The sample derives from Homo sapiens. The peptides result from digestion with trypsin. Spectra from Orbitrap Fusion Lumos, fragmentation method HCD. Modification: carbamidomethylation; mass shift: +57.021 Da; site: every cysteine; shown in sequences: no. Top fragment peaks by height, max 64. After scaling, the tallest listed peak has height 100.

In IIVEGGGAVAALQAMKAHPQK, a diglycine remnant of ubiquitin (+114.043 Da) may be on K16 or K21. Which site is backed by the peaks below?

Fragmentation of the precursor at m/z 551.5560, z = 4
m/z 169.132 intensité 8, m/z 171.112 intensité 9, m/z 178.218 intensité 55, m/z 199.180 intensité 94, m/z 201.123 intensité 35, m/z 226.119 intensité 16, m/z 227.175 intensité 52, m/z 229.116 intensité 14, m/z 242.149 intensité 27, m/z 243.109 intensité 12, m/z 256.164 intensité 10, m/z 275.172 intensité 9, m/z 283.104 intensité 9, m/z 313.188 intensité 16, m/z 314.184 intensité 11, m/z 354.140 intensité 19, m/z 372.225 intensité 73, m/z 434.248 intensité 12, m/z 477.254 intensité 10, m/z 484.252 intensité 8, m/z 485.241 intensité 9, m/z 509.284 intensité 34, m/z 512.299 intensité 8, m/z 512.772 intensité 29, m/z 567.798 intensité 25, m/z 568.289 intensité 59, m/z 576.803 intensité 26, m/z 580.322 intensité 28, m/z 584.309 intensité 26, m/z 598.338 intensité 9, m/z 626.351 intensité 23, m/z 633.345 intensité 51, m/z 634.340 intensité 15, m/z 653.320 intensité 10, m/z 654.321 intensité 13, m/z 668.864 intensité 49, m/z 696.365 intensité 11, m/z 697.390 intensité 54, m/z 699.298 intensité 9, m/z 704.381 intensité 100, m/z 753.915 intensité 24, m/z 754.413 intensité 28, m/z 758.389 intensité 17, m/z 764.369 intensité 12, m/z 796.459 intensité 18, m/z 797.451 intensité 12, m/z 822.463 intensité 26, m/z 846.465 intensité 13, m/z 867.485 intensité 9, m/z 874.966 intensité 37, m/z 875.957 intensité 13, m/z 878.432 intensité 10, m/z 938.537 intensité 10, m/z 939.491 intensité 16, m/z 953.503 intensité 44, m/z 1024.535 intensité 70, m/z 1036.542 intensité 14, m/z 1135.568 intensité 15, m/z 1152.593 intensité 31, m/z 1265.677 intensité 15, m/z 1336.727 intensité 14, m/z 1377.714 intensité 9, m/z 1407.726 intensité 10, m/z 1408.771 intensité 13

A modification at K16 accounts for y3 at 372.225, y4 at 509.284 and y5 at 580.322, whereas one at K21 does not. The modified residue is K16: IIVEGGGAVAALQAMK[GG]AHPQK.

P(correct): 99%
Interpreted peaks: [(275.172, "y2"), (372.225, "y3"), (509.284, "y4"), (580.322, "y5"), (822.463, "y6"), (953.503, "y7"), (477.254, "y7(2+)"), (1024.535, "y8"), (512.772, "y8(2+)"), (1152.593, "y9"), (576.803, "y9(2+)"), (1265.677, "y10"), (633.345, "y10(2+)"), (1336.727, "y11"), (668.864, "y11(2+)"), (704.381, "y12(2+)"), (753.915, "y13(2+)"), (846.465, "y16(2+)"), (874.966, "y17(2+)"), (939.491, "y18(2+)"), (227.175, "b2"), (626.351, "b7"), (697.390, "b8"), (796.459, "b9"), (867.485, "b10"), (938.537, "b11"), (1135.568, "y9-NH3"), (568.289, "y9-NH3(2+)"), (199.180, "a2"), (171.112, "int. AV"), (226.119, "int. PQ"), (242.149, "int. LQ"), (243.109, "int. GGGA"), (256.164, "int. AAL"), (313.188, "int. ALQ"), (314.184, "int. K[GG]A"), (754.413, "y13(2+) isotope")]